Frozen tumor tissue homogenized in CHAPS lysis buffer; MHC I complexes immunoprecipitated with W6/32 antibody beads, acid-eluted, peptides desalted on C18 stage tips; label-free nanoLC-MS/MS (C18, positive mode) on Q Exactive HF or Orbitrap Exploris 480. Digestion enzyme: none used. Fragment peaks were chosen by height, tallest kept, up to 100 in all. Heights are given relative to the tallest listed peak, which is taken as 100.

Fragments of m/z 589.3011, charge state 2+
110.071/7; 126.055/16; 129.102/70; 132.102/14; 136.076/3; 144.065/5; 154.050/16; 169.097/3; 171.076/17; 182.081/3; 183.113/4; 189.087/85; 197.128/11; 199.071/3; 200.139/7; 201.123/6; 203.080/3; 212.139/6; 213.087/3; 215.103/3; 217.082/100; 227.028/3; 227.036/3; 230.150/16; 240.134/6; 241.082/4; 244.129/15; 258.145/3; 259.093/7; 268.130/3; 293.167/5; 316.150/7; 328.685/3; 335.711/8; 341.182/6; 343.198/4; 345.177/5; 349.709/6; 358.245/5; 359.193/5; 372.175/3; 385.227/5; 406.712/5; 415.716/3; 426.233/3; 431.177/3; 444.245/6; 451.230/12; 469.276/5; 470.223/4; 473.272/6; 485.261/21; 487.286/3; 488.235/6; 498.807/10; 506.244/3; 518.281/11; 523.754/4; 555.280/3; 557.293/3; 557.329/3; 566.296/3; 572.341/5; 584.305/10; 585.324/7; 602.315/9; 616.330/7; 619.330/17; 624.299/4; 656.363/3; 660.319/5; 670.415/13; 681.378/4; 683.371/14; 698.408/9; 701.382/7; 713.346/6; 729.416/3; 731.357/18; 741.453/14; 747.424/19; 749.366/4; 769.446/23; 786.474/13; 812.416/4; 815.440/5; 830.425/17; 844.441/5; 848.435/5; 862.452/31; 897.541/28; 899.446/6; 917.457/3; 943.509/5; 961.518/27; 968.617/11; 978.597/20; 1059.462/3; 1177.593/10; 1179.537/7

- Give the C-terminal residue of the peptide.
  L/I, leucine or isoleucine.

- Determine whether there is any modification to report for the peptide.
  Negative.

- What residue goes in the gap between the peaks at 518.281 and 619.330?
  The match is threonine (T): gap 101.049, residue mass 101.048.

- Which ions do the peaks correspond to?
  y1+ at 132.102, a2+ at 189.087, b2-H2O+ at 199.071, b2+ at 217.082, b3+ at 316.150, internal TKE-H2O at 341.182, internal VDK at 343.198, internal DKT at 345.177, internal KTK at 358.245, internal TKE at 359.193, y3-H2O+ at 372.175, b4+ at 431.177, internal VDKT at 444.245, internal DKTK at 473.272, internal KTKE at 487.286, internal TKEE at 488.235, y4+ at 518.281, b9++ at 523.754, y5+ at 619.330, b6+ at 660.319, y6-H2O+ at 729.416, y6+ at 747.424, y7-H2O+ at 844.441, y7+ at 862.452, b8-H2O+ at 899.446, b8+ at 917.457, y8-H2O+ at 943.509, y8+ at 961.518, precursor+ at 1177.593

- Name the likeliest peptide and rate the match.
  SEVDKTKEEL
How sure: confident, 99%
Alternatives: none